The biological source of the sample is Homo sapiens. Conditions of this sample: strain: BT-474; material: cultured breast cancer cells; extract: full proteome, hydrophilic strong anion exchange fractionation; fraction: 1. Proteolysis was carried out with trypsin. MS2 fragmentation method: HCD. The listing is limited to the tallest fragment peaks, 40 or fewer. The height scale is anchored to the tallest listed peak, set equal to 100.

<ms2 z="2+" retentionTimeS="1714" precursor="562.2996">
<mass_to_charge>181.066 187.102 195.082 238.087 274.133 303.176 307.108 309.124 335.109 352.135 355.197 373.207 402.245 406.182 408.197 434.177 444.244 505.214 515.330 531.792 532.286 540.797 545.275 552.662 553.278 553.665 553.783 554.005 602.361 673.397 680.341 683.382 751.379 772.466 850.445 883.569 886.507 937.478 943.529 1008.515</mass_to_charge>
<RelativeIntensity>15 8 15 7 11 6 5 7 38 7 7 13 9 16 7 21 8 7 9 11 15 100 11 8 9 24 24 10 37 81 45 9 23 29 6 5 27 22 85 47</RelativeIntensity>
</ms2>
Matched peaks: 303.176 -> y(2) +QR, 402.245 -> y(3) +V, 515.330 -> y(4) +L, 602.361 -> y(5) +S, 673.397 -> y(6) +A, 772.466 -> y(7) +V, 886.507 -> y(8) +N, 943.529 -> y(9) +G, 352.135 -> b(3) +[+43.0058]-HGN, 335.109 -> b(3)-NH3, 434.177 -> b(4)-NH3, 505.214 -> b(5)-NH3, 553.783 -> p-NH3^2+
What it could be:
#1 [+43.0058]-HGNVASLVQR, probability 0.99
PTMs: carbamylation on the N-terminus
Molecular formula: C46H78N18O15
Precursor error: -4.2 ppm
Taxon: Homo sapiens
Precursor neutral mass: 1122.585 Da